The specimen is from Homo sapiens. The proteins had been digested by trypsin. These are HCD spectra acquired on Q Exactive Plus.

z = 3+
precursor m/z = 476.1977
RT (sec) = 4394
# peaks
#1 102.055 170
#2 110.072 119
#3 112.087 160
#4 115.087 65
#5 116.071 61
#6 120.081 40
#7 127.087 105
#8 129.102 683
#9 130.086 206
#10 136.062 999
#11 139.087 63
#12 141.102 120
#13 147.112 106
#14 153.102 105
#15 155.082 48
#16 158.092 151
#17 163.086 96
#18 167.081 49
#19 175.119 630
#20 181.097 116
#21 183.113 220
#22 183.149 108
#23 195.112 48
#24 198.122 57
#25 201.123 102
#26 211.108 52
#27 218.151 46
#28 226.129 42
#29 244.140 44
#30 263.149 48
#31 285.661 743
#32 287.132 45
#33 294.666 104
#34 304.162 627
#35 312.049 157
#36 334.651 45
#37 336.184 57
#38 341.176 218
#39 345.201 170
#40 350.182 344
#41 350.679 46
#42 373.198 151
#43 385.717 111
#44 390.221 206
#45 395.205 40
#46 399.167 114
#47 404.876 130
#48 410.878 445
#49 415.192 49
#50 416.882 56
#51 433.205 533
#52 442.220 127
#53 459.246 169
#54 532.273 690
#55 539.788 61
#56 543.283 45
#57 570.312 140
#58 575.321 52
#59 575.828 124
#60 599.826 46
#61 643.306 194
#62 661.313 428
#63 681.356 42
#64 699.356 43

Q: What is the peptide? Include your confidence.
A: RS[+79.9663]FS[+79.9663]KEVEER (99%)

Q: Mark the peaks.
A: {"y1": 175.119, "y2": 304.162, "y3": 433.205, "y4": 532.273, "y5": 661.313, "y6²⁺": 395.205, "y1-NH3": 158.092, "y2-NH3": 287.132, "y3-H2O": 415.192, "y5-H2O": 643.306, "b2-H3PO4": 226.129, "b3-H3PO4": 373.198, "b5-H3PO4²⁺": 334.651, "b6-H3PO4²⁺": 399.167, "E immonium": 102.055, "R-NH3 immonium": 112.087, "F immonium": 120.081}